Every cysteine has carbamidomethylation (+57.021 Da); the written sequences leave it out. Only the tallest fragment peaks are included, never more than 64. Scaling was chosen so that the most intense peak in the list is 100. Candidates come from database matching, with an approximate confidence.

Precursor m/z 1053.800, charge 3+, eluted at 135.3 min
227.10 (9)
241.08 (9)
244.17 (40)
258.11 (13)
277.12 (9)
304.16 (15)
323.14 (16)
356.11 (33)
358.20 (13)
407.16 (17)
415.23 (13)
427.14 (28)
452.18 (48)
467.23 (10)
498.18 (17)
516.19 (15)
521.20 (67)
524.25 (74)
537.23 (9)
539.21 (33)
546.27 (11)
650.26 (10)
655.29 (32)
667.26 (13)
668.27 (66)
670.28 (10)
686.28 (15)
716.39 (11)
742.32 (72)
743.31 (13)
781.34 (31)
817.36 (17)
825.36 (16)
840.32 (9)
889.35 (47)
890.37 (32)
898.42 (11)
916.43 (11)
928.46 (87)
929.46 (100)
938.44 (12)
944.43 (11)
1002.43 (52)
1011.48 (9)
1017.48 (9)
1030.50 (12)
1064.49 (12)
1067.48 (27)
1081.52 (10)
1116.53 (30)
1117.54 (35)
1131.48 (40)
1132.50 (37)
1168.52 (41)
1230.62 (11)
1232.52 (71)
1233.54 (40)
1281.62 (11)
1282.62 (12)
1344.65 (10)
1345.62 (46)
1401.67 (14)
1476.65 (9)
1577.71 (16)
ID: EEDAASTLVTGSEYETMLTEIM(+15.99)SMGYER - near certain, 99%
Modified residues: oxidation on M22 | Molecular formula: C131H207N31O53S3 | Theoretical neutral mass: 3158.3618 Da | Intensity explained: 43% | Backbone bonds with an ion: 16 of 27 | Neutral mass: 3158.378 Da
Labelled peaks: 524.25 is y4+; 742.32 is y6+; 1232.52 is y10+; 1002.43 is y8+; 889.35 is y7+; 1345.62 is y11+; 1131.48 is y9+; 356.11 is b3-H2O+; 655.29 is y5+; 427.14 is b4-H2O+; 1067.48 is y9-CH4SO+; 817.36 is b8+; 498.18 is b5-H2O+; 1577.71 is y13+; 825.36 is y7-CH4SO+; 304.16 is y2+; 516.19 is b5+; 258.11 is internal DAA; 938.44 is y8-CH4SO+; 1282.62 is y11-CH4SO+ M+1; 1281.62 is y11-CH4SO+; 916.43 is b9+; 898.42 is b9-H2O+; 467.23 is y3+; 1476.65 is y12+; 1017.48 is b10+; 241.08 is b2-H2O+

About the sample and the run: Sample organism: Homo sapiens. Sample details: material: cord blood-derived erythroid cells; fraction: SCX fraction 2; method: Q Exactive, label-free. Protease: trypsin. The data were collected using HCD fragmentation.